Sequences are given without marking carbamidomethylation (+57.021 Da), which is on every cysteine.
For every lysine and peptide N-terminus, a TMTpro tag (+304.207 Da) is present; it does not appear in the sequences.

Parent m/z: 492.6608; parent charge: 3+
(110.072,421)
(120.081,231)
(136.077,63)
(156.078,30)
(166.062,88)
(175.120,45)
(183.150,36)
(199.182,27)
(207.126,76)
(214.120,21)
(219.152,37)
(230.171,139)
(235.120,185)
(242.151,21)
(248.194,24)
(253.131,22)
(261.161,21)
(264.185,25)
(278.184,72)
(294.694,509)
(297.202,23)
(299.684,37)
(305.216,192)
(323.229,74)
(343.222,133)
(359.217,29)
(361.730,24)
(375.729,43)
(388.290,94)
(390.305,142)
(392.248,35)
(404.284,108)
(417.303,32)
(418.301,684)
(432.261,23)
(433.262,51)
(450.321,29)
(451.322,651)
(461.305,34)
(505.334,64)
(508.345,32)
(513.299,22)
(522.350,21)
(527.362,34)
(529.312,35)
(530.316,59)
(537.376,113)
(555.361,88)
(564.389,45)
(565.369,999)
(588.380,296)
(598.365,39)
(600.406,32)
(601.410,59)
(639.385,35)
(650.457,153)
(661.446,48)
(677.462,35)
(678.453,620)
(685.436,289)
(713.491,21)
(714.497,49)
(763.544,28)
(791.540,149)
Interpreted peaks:
ion	m/z
imm(H)	110.072
imm(F)	120.081
int(PH-CO)	207.126
int(PH)	235.120
int(FL)	261.161
y_2(2+)	294.694
tag ion	305.216
y_3(2+)	343.222
a_1	390.305
b_1	418.301
y_1	451.322
a_2	537.376
b_2	565.369
y_2	588.380
a_3	650.457
b_3	678.453
y_3	685.436
a_4	763.544
b_4	791.540
Matches:
#1 LFLLPHK: 0.98
Chemical formula: C60[13C]14H120N12[15N]4O14
Precursor error: +5.7 ppm
Explained intensity: 75%
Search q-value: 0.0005
Source protein: FACT complex subunit SSRP1 (Ssrp1, Q08943)
Position in protein: 242-248
Organism: Mus musculus
Neutral mass: 1474.961 Da
Residues the ladder does not order: none

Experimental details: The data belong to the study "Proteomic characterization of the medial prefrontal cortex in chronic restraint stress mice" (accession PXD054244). The sample was taken from Mus musculus. Experimental condition: material: medial prefrontal cortex. Digestion protease: trypsin. Instrument used: Orbitrap Fusion Lumos.